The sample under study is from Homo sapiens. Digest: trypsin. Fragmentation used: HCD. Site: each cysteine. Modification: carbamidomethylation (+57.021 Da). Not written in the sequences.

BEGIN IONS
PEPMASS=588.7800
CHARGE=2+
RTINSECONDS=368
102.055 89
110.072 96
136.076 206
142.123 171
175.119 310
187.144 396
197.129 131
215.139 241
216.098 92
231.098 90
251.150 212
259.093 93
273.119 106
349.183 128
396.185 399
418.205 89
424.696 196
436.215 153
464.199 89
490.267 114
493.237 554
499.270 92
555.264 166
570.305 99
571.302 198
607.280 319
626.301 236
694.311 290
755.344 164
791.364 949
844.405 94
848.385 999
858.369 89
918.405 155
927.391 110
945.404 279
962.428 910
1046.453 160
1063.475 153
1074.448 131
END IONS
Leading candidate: LTNGPSNGSSSR (very likely)
Formula: C45H77N17O20
Monoisotopic mass: 1175.5531 Da
Explained intensity: 72%
Stretches of unproven order: none
Assigned peaks:
175.119: y(1)
187.144: a(2)
197.129: b(2)-H2O
215.139: b(2)
216.098: int TN
273.119: int TNG
349.183: y(3)
396.185: y(8)++
418.205: y(4)-H2O
424.696: y(9)++
436.215: y(4)
493.237: y(5)
607.280: y(6)
694.311: y(7)
791.364: y(8)
848.385: y(9)
945.404: y(10)-NH3
962.428: y(10)
1046.453: y(11)-NH3
1063.475: y(11)